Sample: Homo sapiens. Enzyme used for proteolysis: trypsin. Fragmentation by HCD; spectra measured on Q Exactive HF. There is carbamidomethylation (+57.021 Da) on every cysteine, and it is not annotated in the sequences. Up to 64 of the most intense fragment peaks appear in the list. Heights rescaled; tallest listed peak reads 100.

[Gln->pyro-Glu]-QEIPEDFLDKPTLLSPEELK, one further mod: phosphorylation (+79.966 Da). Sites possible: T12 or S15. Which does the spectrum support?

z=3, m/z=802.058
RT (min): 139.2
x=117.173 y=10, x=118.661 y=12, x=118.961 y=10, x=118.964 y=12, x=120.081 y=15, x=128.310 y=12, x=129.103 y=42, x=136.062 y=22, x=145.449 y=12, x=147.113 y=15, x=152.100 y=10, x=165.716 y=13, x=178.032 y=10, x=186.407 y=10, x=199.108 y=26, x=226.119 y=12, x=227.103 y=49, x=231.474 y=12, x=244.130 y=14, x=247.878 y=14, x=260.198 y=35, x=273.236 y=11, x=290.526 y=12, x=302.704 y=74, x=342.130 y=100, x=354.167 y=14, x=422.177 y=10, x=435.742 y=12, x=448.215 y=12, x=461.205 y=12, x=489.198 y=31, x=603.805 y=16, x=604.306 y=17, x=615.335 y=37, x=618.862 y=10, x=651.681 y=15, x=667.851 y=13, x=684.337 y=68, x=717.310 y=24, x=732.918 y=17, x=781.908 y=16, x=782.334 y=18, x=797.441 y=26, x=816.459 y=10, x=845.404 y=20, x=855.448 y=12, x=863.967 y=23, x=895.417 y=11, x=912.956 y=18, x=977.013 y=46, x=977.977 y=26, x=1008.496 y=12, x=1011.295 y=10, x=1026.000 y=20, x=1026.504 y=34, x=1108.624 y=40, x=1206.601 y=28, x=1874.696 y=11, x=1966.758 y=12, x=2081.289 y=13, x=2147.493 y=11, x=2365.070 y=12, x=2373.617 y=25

The ion evidence from y7++ at 448.215, y6 at 782.334 and y8 at 1008.496 matches a modified S15 and not a modification on T12. The modification is on S15: [Gln->pyro-Glu]-QEIPEDFLDKPTLLS[Phospho]PEELK.

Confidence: 0.99
Fragment assignments: y1 +K (147.113), y2 +L (260.198), y5 +PEE (615.335), y6 +S[Phospho] (782.334), y7 +L (895.417), y7++ (448.215), y8 +L (1008.496), y10 +PT (1206.601), y10++ (603.805), y11++ +K (667.851), y13++ +LD (781.908), y14++ +F (855.448), y15++ +D (912.956), y17++ +PE (1026.000), y17+++ (684.337), b3 +[Gln->pyro-Glu]-QEI (354.167), y1-H2O (129.103), y7-H3PO4 (797.441), y10-H3PO4 (1108.624), y11-H3PO4++ (618.862), y13-H3PO4++ (732.918), y15-H3PO4++ (863.967), y17-H3PO4++ (977.013), int. PED (342.130), int. PEDF (489.198), int. PEDFLD (717.310), imm. F (120.081), y10++ iso1 (604.306), y17++ iso1 (1026.504)